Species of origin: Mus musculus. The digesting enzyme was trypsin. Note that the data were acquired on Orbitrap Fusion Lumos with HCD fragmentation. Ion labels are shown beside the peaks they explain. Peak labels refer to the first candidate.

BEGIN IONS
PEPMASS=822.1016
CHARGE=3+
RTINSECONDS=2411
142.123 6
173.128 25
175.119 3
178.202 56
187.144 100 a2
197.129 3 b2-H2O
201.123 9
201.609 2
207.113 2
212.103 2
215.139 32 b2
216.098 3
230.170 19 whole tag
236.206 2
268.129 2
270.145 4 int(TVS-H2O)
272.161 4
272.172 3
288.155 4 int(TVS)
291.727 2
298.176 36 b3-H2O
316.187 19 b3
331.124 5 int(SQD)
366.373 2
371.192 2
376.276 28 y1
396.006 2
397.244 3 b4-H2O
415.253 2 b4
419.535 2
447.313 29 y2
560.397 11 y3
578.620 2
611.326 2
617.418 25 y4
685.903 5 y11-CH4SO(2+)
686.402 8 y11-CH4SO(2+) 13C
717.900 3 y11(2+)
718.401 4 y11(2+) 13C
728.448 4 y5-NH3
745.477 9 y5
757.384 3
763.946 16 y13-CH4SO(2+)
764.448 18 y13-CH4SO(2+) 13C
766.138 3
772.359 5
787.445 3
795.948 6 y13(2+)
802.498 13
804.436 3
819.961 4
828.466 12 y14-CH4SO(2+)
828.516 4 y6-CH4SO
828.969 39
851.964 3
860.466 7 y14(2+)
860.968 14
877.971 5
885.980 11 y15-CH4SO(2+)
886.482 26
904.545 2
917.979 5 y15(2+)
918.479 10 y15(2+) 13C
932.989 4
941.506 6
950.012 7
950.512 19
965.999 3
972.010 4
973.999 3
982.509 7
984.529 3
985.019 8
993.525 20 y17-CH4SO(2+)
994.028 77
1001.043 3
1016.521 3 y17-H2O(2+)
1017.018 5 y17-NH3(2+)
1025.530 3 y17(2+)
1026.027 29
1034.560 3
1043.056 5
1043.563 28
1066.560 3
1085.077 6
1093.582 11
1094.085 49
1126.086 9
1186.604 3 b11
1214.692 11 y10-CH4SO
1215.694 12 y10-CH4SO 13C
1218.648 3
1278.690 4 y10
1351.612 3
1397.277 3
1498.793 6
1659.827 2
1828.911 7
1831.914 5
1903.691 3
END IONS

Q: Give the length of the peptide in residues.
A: 21 residues.

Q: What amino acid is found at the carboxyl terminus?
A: Lysine, symbol K.

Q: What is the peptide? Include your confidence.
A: TITVSQDEGVRPSTTM[+15.9949]QGLAK[+229.1629] (almost certain, 98%)

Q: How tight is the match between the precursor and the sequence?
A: Using the theoretical m/z of 822.1020, one obtains an error of -0.5 ppm.

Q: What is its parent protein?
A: 3-ketoacyl-CoA thiolase A, peroxisomal (Acaa1a, Q921H8), residues 239 to 259 (other genes whose proteins hold it: 1).